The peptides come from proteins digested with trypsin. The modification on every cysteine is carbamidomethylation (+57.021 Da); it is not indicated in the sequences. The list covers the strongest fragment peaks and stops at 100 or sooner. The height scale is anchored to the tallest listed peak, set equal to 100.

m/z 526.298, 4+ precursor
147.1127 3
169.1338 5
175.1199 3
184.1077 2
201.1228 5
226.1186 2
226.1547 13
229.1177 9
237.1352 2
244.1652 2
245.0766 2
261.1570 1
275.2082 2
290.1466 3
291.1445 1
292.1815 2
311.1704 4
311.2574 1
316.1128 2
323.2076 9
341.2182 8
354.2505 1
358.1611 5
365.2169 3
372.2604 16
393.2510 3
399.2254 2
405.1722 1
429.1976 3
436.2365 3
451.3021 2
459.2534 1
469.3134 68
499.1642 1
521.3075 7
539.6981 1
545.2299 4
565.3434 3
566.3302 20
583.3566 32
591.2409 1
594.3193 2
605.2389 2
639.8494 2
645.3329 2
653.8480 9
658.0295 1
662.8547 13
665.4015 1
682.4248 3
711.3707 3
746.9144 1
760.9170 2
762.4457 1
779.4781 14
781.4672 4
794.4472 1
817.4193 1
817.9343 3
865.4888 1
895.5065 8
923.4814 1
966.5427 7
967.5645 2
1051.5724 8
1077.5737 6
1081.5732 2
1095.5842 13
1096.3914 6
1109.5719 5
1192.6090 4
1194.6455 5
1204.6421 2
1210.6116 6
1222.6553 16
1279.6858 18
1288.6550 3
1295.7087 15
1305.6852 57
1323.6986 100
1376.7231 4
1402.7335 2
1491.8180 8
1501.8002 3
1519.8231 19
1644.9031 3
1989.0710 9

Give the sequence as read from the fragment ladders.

At charge 4+, a precursor m/z of 526.298 gives a neutral mass of 2101.163 Da.

y series, read from the C-terminus, starting from water plus a proton (19.018):
y1 147.1127: +128.0949 = K
y2 275.2082: +128.0955 = K
y3 372.2604: +97.0522 = P
y4 469.3134: +97.0530 = P
y5 583.3566: +114.0432 = N
y6 682.4248: +99.0682 = V
y7 779.4781: +97.0533 = P
y? 1989.0710: +1209.5929 = residues not identified by this step
From the final y ion to the whole peptide (MH+): 113.10 = L/I

For the b series, read from the N-terminus and start from a proton (1.007):
b2 229.1177: +228.1104 = a mass that would fit D + L/I, or E + V, or M + P
b3 358.1611: +129.0434 = E
b4 429.1976: +71.0365 = A
b? 1109.5719: +680.3743 = residues not identified by this step
b? 1222.6553: +113.0834 = L/I
b? 1323.6986: +101.0433 = T
b? 1519.8231: +196.1245 = a mass that would fit P + V

Across the two ladders, b 229.1177 to the complement of y 1989.0710: 115.01 = D

Sequence with mass gaps: LDEA(680.3743 Da)LTPVNPPKK. I and L are not distinguished.

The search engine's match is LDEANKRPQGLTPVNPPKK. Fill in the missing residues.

- NKRPQG: calculated 680.372, observed 680.3743
Its calculated mass is 2101.164 Da, and the precursor gives 2101.163.

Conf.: 99%
Peak identities:
| m/z | ion |
|---|---|
| 1323.6986 | b12 |
| 469.3134 | y4 |
| 1305.6852 | b12-H2O |
| 583.3566 | y5 |
| 566.3302 | y5-NH3 |
| 1519.8231 | b14 |
| 372.2604 | y3 |
| 1222.6553 | b11 |
| 1295.7087 | a12 |
| 779.4781 | y7 |
| 226.1547 | PK internal |
| 229.1177 | b2 |
| 653.8480 | b12-NH3^2 |
| 1989.0710 | y18 |
| 323.2076 | PPK internal |
| 1109.5719 | b10 |
| 358.1611 | b3 |
| 201.1228 | a2 |
| 311.1704 | PVN internal |
| 429.1976 | b4 |
| 682.4248 | y6 |
| 1501.8002 | b14-H2O |
| 147.1127 | y1 |
| 1402.7335 | b13-H2O |
| 451.3021 | y4-H2O |
| 245.0766 | DE internal |
| 1204.6421 | b11-H2O |
| 275.2082 | y2 |
| 1081.5732 | a10 |
| 292.1815 | y5^2 |
| 316.1128 | DEA internal |
| 226.1186 | PQ internal |
| 665.4015 | y6-NH3 |
| 354.2505 | y3-H2O |
| 762.4457 | y7-NH3 |